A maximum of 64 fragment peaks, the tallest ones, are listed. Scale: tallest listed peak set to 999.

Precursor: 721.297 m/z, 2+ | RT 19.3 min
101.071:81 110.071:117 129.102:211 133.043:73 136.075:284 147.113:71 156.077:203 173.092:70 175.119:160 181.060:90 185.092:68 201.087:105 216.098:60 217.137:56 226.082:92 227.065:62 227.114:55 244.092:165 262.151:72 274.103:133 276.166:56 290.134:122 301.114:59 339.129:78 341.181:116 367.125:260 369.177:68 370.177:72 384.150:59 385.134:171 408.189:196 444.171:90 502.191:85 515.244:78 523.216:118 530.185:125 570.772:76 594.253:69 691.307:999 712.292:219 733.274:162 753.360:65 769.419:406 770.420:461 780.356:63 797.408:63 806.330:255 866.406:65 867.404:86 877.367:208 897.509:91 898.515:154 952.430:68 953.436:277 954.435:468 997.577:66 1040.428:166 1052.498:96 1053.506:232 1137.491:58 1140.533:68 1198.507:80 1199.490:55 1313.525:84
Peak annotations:
y1 147.113
y3 408.189
y4 523.216
y5 594.253
y6 691.307
y7 806.330
y8 877.367
y9 1040.428
y11 1198.507
y12 1313.525
b2 244.092
b3 301.114
y1-18 129.102
b2-18 226.082
b2-17 227.065
b4-18 384.150
b4-17 385.134
b7-18 733.274
a1 101.071
a2 216.098
precursor-18^2 712.292
int. DGT 274.103
imm C(cam) 133.043
imm Y 136.075
Assignment: QDGTYADPADC(cam)TK
Conf.: 99%
Modifications: carbamidomethylation on C11
Chemical formula: C58H88N16O25S
Monoisotopic mass: 1440.5827 Da
Explained intensity: 45%
Bond coverage: 11 of 12
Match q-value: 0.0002
Residues whose order the peaks leave open: C11-T12

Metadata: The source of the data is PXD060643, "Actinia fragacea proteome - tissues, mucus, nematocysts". The sample under study is from Actinia fragacea. Sample details: extract: SDT buffer protein extract, trypsin digest. Proteolytic enzyme: trypsin. MS used: Q Exactive HF.